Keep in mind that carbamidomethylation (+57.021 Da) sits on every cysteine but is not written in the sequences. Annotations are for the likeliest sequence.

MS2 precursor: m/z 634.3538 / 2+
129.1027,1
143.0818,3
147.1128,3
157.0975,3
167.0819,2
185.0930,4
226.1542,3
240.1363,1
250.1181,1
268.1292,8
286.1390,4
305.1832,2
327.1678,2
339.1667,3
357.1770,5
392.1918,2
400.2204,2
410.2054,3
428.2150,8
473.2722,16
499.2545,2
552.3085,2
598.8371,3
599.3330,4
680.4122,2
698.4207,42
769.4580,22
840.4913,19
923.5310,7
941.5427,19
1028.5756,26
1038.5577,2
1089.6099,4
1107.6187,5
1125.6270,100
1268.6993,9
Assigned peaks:
- y1 +K, 147.11
- y3 +SA, 305.18
- y5 +PA, 473.27
- y7 +PK, 698.42
- y8 +A, 769.46
- y9 +A, 840.49
- y10 +T, 941.54
- y11 +S, 1028.58
- y12 +P, 1125.63
- y13^2+ +A, 598.84
- b2 +AA, 143.08
- b3 +P, 240.14
- b4 +S, 327.17
- b5 +T, 428.22
- b6 +A, 499.25
- y1-18, 129.10
- y7-18, 680.41
- y10-18, 923.53
- y12-18, 1107.62
- b5-18, 410.21
- a5, 400.22
- int. PS-28, 157.10
- int. PS-18, 167.08
- int. PS, 185.09
- int. PK, 226.15
- int. PST-18, 268.13
- int. PST, 286.14
- int. APST, 357.18
- y13^2+ M+1, 599.33
Peptide call: AAPSTAAPKPASAK
Chance of being right: 0.99
Modified residues: none | Formula: C55H94N16O18 | Calculated monoisotopic mass: 1266.6932 Da | Intensity explained: 93% | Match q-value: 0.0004 | Precursor neutral mass: 1266.693 Da | Order not shown by the fragments: P8-K9, P10-A11, S12-A13

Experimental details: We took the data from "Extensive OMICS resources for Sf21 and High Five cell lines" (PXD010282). Species in the dataset: Spodoptera frugiperda and Trichoplusia ni. Recorded for this sample: strain: High Five; material: cells; extract: tryptic peptides, high pH reversed-phase prefractionated; method: MaxQuant Andromeda peak list, HCD FTMS. The proteins had been digested by trypsin. The peak lists were processed by MaxQuant, which moves fragments of known charge to their 1+ m/z.